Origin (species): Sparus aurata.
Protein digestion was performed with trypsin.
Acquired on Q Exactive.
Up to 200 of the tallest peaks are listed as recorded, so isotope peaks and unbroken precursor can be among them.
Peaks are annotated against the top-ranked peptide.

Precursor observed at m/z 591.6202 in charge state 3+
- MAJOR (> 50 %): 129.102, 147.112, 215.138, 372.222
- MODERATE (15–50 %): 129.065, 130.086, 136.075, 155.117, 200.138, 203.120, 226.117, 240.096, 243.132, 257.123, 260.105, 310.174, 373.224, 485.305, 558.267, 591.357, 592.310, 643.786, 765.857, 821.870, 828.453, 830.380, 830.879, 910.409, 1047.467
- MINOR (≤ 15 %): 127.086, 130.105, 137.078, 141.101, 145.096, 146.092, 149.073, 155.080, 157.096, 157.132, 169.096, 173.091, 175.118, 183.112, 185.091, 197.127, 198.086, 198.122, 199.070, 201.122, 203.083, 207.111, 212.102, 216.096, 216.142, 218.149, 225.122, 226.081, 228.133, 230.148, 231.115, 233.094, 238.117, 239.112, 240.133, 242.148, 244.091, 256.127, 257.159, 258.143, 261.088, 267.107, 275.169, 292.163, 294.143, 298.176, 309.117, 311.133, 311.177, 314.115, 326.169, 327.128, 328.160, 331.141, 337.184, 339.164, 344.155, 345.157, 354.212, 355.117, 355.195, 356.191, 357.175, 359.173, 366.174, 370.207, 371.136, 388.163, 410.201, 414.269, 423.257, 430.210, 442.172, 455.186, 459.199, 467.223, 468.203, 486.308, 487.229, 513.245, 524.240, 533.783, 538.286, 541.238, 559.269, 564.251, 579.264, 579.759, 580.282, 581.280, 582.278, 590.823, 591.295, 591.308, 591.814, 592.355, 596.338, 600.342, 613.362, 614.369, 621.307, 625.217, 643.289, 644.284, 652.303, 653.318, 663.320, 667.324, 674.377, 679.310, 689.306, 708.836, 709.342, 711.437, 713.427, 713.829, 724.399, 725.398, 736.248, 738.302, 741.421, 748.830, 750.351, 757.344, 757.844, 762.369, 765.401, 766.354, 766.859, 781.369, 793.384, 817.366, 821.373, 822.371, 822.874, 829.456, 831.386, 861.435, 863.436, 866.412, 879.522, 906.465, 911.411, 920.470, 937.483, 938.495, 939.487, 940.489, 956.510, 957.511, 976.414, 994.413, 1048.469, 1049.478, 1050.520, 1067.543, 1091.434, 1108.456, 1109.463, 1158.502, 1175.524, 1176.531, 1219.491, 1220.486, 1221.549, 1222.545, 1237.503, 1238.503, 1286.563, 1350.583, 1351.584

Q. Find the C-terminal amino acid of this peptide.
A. Residue: lysine (K).

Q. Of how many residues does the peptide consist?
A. A total of 14 residues.

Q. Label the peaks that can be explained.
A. y1-H2O 129.10 | y1-NH3 130.09 | y1-H2O isotope 130.11 | imm. Y 136.08 | imm. Y isotope 137.08 | y1 147.11 | a2 215.14 | a2 isotope 216.14 | b2-H2O 225.12 | b2 243.13 | y2-H2O 292.16 | y2 310.17 | y2 isotope 311.18 | b3-H2O 339.16 | int NLQ 356.19 | b3 357.18 | int LQQ 370.21 | y3 423.26 | y8 2+ 524.24 | y4 538.29 | y9-H2O 2+ 579.26 | y9-NH3 2+ 579.76 | y10-H2O 2+ 643.29 | y10-NH3 2+ 643.79 | y10-NH3 2+ isotope 644.28 | y5 667.32 | y11 2+ 708.84 | y11 2+ isotope 709.34 | y12-NH3 2+ 757.34 | y12-NH3 2+ isotope 757.84 | y12 2+ 765.86 | y12 2+ isotope 766.35 | y12 2+ 2nd isotope 766.86 | y6 781.37 | y13-H2O 2+ 821.37 | y13-NH3 2+ 821.87 | y13-NH3 2+ isotope 822.37 | y13-NH3 2+ 2nd isotope 822.87 | y13 2+ 830.38 | y13 2+ isotope 830.88 | y13 2+ 2nd isotope 831.39 | b7 863.44 | y7 910.41 | y7 isotope 911.41 | y8 1047.47 | y8 isotope 1048.47 | y8 2nd isotope 1049.48 | y9-NH3 1158.50 | y9 1175.52 | y9 isotope 1176.53 | y10-NH3 1286.56 | b11 1350.58 | b11 isotope 1351.58

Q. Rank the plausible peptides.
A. IENLQQHENEDIYK
Conf.: 0.99

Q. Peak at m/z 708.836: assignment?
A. Ion: y11 2+. m/z: 708.836. Corresponds to the last 11 residues (LQQHENEDIYK), charge 2+.

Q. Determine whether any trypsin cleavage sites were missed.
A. It has none.